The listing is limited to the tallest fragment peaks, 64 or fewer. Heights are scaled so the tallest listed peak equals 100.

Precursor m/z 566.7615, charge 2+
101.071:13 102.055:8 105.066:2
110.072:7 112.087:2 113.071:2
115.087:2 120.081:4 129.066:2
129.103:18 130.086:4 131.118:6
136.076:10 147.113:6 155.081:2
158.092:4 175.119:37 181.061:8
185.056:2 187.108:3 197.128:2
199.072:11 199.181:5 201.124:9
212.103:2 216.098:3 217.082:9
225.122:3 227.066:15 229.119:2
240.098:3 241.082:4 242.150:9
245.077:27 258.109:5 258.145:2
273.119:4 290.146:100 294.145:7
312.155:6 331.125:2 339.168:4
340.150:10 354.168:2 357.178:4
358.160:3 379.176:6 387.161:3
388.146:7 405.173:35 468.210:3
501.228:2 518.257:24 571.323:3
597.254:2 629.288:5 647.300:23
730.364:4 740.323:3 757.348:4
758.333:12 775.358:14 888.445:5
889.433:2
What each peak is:
101.071 imm Q
102.055 a1
129.103 y1-H2O
130.086 y1-NH3
147.113 y1
225.122 b2-H2O
340.150 b3-H2O
357.178 int LDQ
358.160 b3
379.176 y6-H2O²⁺
468.210 b4-H2O
501.228 y4-NH3
518.257 y4
597.254 b5-H2O
629.288 y5-H2O
647.300 y5
757.348 y6-H2O
758.333 y6-NH3
775.358 y6
Proposed sequence: ELDQEQENK
Assignment confidence: more likely than not, 75%

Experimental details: Sampled organism(s): Homo sapiens. Experimental condition: material: cells; health: clear cell renal cell carcinoma; treatment: anti-HIF2A pull-down. The enzyme used for digestion was trypsin. Acquisition: HCD on Q Exactive.